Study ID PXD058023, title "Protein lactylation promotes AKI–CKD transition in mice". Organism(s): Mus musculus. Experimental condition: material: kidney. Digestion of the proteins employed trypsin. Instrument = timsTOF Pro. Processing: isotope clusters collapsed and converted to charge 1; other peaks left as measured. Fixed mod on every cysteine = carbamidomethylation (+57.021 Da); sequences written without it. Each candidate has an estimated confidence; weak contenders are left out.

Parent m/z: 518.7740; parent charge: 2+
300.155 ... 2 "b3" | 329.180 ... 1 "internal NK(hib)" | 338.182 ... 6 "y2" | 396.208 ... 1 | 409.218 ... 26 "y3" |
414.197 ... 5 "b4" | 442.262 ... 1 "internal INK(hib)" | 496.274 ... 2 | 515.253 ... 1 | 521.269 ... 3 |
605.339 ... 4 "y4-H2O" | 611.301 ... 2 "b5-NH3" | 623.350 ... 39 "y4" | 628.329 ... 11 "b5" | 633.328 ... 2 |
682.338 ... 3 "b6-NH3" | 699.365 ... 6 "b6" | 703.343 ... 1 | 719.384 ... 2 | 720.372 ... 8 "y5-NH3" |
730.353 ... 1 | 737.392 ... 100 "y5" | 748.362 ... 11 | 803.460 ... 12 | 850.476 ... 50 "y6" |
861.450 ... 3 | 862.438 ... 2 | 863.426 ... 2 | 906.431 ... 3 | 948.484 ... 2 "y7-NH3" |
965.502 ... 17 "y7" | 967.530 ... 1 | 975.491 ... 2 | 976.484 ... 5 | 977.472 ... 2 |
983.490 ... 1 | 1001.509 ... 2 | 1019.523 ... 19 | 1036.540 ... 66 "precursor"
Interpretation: ADINK(hib)AYR, highly likely, 90%
Modifications: hydroxyisobutyrylation on K5; Molecular formula: C45H73N13O15; Calculated mass: 1035.5349 Da; Precursor mass error: -1.4 ppm; Share of listed intensity explained: 81%; Bonds covered: 6 of 7; Neutral mass: 1035.533 Da; Stretches of unproven order: Y7-R8